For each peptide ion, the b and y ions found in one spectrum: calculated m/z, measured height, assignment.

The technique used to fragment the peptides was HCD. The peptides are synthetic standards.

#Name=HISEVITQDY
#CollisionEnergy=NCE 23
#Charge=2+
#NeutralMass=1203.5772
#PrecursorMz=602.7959
mass/charge	Abund	label
182.081	301	y1
251.150	47	b2
297.108	432	y2
338.182	10	b3
340.192	44	b6++
390.716	113	b7++
425.167	140	y3
467.225	47	b4
512.259	118	b9++
526.214	279	y4
566.293	342	b5
639.298	50	y5
679.377	1000	b6
738.367	10	y6
780.425	256	b7
908.484	317	b8
1023.511	300	b9
END

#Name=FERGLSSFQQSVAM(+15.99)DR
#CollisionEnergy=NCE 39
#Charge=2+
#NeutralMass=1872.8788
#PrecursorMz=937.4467
mass/charge	Abund	label
175.119	1000	y1
277.118	164	b2
290.146	206	y2
433.219	195	b3
490.241	62	b4
526.762	47	b9++
603.325	61	b5
690.357	54	b6
694.319	23	y6
777.389	108	b7
924.457	163	b8
1052.516	186	b9
1180.575	62	b10
1267.607	76	b11
1366.675	36	b12
1437.712	37	b13
END

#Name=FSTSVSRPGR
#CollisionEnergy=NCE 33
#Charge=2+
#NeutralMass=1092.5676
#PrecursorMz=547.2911
mass/charge	Abund	label
175.119	1000	y1
235.108	477	b2
329.193	848	y3
379.717	202	y7++
430.241	435	y8++
473.757	716	y9++
END

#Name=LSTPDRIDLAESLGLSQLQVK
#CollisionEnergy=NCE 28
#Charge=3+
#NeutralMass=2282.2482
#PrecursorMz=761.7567
mass/charge	Abund	label
147.113	129	y1
201.123	135	b2
244.166	58	y4++
246.181	98	y2
374.240	97	y3
487.324	90	y4
493.306	49	y9++
541.796	68	b10++
606.317	113	b11++
615.382	112	y5
649.833	156	b12++
670.352	66	b6
702.414	564	y6
734.886	105	b14++
815.499	245	y7
834.944	57	b16++
872.520	1000	y8
898.973	74	b17++
955.515	74	b18++
985.604	81	y9
991.549	103	y18++
1011.547	120	b9
1072.636	104	y10
1082.584	81	b10
1211.627	128	b11
1298.659	76	b12
END

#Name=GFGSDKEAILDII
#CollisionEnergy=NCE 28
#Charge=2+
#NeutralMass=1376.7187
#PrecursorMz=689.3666
mass/charge	Abund	label
132.102	67	y1
205.097	98	b2
245.186	219	y2
262.119	33	b3
349.151	17	b4
360.213	24	y3
396.680	22	b8++
453.222	78	b9++
464.178	23	b5
473.297	23	y4
509.764	63	b10++
567.277	469	b11++
586.381	6	y5
592.273	26	b6
623.819	19	b12++
721.315	44	b7
792.352	199	b8
905.436	399	b9
1018.520	172	b10
1133.547	1000	b11
1173.636	20	y11
1246.631	64	b12
END

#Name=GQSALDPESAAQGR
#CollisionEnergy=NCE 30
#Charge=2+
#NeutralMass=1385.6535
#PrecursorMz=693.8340
mass/charge	Abund	label
175.119	175	y1
186.087	180	b2
232.140	53	y2
273.119	107	b3
344.156	68	b4
360.199	31	y3
408.204	93	y8++
431.236	49	y4
457.241	61	b5
502.273	47	y5
572.267	85	b6
589.305	119	y6
601.294	48	y12++
665.323	108	y13++
815.401	1000	y8
930.428	458	y9
1043.512	176	y10
1114.549	64	y11
1201.581	105	y12
END

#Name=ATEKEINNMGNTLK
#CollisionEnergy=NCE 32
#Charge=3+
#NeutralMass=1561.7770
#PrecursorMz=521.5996
mass/charge	Abund	label
147.113	150	y1
173.092	176	b2
260.197	108	y2
302.135	12	b3
332.178	21	y6++
361.245	76	y3
393.703	21	b7++
430.230	43	b4
450.725	40	b8++
475.287	63	y4
516.245	16	b9++
532.309	1000	y5
559.272	148	b5
631.332	74	y11++
663.349	269	y6
672.356	142	b6
695.853	62	y12++
746.377	49	y13++
777.392	164	y7
786.399	131	b7
891.435	95	y8
900.442	100	b8
1004.519	43	y9
1133.562	51	y10
1261.657	5	y11
END

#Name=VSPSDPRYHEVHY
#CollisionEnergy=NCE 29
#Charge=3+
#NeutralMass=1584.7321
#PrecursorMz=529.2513
mass/charge	Abund	label
182.081	25	y1
187.108	160	b2
319.140	147	y2
342.659	1	y5++
418.208	45	y3
451.722	2	b8++
486.219	11	b5
502.241	2	y7++
520.251	1	b9++
547.251	14	y4
550.767	1000	y8++
584.773	6	b10++
608.281	17	y9++
634.307	1	b11++
651.797	72	y10++
700.323	403	y11++
743.839	109	y12++
847.373	4	y6
1100.527	22	y8
1168.538	8	b10
1302.586	2	y10
END

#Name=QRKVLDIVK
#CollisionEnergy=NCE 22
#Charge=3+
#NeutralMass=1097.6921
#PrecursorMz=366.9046
mass/charge	Abund	label
147.113	1000	y1
207.135	32	b3++
246.181	283	y2
256.669	347	b4++
285.167	60	b2
294.192	156	y5++
313.211	260	b5++
343.726	92	y6++
359.265	452	y3
370.724	680	b6++
407.773	66	y7++
413.262	869	b3
427.266	627	b7++
474.292	858	y4
476.801	438	b8++
512.330	224	b4
587.376	562	y5
625.414	75	b5
686.445	65	y6
740.441	134	b6
853.525	101	b7
END